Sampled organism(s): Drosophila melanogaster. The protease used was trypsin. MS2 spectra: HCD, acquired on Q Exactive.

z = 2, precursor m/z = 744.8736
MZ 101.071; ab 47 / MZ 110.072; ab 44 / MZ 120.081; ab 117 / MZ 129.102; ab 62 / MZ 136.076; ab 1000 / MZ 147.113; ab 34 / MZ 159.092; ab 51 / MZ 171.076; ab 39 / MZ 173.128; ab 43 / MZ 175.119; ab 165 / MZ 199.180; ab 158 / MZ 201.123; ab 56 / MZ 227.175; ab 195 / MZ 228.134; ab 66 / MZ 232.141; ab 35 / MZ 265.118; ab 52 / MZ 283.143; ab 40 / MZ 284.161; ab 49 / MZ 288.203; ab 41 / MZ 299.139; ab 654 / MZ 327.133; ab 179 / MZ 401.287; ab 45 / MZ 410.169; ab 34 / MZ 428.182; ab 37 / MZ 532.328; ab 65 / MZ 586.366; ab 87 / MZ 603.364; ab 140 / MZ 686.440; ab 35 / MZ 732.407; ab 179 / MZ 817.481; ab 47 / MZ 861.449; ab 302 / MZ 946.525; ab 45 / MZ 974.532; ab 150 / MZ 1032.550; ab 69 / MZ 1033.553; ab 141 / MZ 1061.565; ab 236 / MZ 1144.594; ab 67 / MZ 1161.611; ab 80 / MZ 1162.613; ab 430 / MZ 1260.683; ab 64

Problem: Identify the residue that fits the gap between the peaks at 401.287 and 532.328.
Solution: gap=131.041; residue=methionine (M); residue mass=131.040

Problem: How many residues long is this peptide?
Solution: Residues: 12.

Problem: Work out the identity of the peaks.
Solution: imm. Y (136.076), SL-CO internal (173.128), y1 (175.119), LL-CO internal (199.180), SL internal (201.123), LL internal (227.175), YT internal (265.118), y2 (288.203), a2 (299.139), b2 (327.133), y3 (401.287), b3-H2O (410.169), b3 (428.182), y4 (532.328), y5 (603.364), y6 (732.407), y7 (861.449), y8 (974.532), y9 (1061.565), y10-H2O (1144.594), y10 (1162.613)

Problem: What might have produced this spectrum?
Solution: YYTSLEEAMLLR
Assignment confidence: 99%
Other candidates: nothing close